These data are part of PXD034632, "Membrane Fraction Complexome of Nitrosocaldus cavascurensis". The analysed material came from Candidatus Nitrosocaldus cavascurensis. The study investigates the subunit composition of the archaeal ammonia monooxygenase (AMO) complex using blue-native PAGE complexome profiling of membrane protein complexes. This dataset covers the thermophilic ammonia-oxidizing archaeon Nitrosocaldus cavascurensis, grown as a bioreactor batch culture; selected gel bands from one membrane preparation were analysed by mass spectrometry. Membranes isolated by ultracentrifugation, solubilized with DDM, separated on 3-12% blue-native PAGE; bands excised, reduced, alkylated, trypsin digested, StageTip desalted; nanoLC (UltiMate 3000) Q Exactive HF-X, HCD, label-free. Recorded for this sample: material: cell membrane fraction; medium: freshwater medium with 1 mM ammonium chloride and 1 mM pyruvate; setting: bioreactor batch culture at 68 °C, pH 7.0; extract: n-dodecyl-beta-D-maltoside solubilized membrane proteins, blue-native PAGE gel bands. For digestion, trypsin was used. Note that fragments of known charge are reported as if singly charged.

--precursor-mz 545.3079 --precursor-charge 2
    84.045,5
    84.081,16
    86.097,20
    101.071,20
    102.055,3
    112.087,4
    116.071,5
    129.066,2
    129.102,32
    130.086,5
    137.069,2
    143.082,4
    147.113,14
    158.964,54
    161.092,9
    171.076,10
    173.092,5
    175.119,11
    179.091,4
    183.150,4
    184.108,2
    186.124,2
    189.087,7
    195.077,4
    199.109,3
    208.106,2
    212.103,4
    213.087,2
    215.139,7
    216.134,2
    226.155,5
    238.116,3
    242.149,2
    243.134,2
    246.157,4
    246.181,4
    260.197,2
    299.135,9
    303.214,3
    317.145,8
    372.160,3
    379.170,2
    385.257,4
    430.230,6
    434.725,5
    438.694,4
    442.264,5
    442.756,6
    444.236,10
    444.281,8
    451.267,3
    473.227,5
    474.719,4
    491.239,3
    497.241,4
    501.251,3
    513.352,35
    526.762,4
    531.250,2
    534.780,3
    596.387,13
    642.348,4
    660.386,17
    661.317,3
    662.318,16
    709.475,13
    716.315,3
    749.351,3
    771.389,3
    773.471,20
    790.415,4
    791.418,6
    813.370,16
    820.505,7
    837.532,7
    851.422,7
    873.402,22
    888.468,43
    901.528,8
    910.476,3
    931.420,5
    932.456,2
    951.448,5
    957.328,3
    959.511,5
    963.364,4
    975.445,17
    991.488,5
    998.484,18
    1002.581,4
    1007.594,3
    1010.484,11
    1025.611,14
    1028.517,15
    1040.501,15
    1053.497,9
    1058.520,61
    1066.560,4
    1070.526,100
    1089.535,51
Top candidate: STQLM(+15.99)PLRK
ID confidence: very high
Monoisotopic mass: 1088.6012 Da
Share of listed intensity explained: 30%
Bonds covered: 7 of 8
Order not shown by the fragments: P6-L7
Assigned peaks: 84.045 = Imm-Q-NH3 | 84.081 = Imm-K-NH3 | 86.097 = Imm-L/I | 101.071 = Imm-Q | 112.087 = Imm-R-NH3 | 129.102 = y1-H2O | 130.086 = y1-NH3 | 147.113 = y1 | 161.092 = a2 | 171.076 = b2-H2O | 189.087 = b2 | 299.135 = b3-H2O | 303.214 = y2 | 317.145 = b3 | 430.230 = b4 | 442.756 = y7-NH3 2+ | 451.267 = y7 2+ | 513.352 = y4 | 596.387 = y5-CH4SO | 660.386 = y5 | 709.475 = y6-CH4SO | 773.471 = y6 | 837.532 = y7-CH4SO | 901.528 = y7 | 1002.581 = y8